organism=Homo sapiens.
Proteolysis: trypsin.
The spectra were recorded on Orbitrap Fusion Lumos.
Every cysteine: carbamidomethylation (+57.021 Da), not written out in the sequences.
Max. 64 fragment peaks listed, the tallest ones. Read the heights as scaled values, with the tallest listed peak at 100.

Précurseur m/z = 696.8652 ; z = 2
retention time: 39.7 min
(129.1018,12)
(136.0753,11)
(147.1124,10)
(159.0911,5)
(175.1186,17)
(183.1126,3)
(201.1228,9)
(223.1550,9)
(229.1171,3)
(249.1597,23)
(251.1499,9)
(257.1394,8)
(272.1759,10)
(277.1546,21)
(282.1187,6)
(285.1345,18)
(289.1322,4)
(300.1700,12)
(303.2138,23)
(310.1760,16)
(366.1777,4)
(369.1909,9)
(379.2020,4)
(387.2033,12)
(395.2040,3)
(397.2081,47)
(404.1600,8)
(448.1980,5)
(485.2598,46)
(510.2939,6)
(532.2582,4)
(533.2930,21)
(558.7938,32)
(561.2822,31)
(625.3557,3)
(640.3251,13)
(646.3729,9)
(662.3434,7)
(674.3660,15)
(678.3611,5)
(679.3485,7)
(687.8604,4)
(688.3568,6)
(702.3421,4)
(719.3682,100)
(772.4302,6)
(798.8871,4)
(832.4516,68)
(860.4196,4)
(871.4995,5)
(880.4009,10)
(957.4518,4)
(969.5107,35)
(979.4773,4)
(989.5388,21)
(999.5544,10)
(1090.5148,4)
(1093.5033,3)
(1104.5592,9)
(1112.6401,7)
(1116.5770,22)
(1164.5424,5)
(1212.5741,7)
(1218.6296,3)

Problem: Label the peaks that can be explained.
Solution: 175.1186 (y1 +R), 303.2138 (y2 +K), 662.3434 (y5 +ETE), 719.3682 (y6 +G), 832.4516 (y7 +I), 969.5107 (y8 +H), 485.2598 (y8++), 1116.5770 (y9 +F), 558.7938 (y9++), 640.3251 (y10++ +Y), 277.1546 (b2 +LY), 561.2822 (b4 +FH), 674.3660 (b5 +I), 1090.5148 (b9), 702.3421 (y6-NH3), 249.1597 (a2), 646.3729 (a5), 687.8604 (parent-H2O++), 688.3568 (parent-NH3++), 223.1550 (internal HI-CO), 251.1499 (internal HI), 257.1394 (internal FH-CO), 285.1345 (internal FH), 448.1980 (internal YFH), 136.0753 (immonium Y)

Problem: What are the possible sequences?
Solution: LYFHIGETEKR
Estimated confidence: very strong, 99%

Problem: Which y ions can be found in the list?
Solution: y1, y2, y5, y6, y7, y8, y9 and y10.

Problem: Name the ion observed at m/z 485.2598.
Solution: The signal at m/z 485.2598 is annotated y8++: the last 8 residues (HIGETEKR), charge 2+.

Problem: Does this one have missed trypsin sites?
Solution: Yes: after K10 (1 in all).